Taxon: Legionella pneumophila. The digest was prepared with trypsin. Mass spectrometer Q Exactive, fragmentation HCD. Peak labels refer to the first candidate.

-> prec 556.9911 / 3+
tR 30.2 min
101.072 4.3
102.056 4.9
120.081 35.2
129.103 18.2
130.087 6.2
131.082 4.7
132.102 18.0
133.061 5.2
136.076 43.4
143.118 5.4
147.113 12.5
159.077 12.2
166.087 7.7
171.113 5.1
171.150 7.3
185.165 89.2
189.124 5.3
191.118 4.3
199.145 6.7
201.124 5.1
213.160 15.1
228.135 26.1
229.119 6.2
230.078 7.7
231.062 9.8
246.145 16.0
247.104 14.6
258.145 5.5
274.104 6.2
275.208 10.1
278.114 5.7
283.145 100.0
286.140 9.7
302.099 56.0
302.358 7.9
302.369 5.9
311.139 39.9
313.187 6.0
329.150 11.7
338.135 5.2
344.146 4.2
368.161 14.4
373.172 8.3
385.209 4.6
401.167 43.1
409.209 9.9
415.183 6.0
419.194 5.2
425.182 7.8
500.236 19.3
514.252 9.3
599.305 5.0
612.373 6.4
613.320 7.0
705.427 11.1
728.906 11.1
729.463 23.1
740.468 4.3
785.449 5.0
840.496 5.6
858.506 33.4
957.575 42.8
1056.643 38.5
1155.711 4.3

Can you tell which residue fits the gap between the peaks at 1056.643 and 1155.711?
Peak-to-peak difference 99.068; matches valine (V), residue mass 99.068.

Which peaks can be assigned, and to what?
147.11 → y1+
275.21 → y2+
729.46 → y7+
858.51 → y8+
957.58 → y9+
1056.64 → y10+
1155.71 → y11+
728.91 → y14++
785.45 → y15++
213.16 → b2+
514.25 → b5+
613.32 → b6+
129.10 → y1-H2O+
130.09 → y1-NH3+
840.50 → y8-H2O+
185.17 → a2+
286.14 → internal-DAV
302.10 → internal-DDA
344.15 → internal-IDD
385.21 → internal-DAVV
401.17 → internal-DDAV
415.18 → internal-IDDA
102.06 → E immonium

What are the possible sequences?
* VIDDAVVVEGGNLIKK	high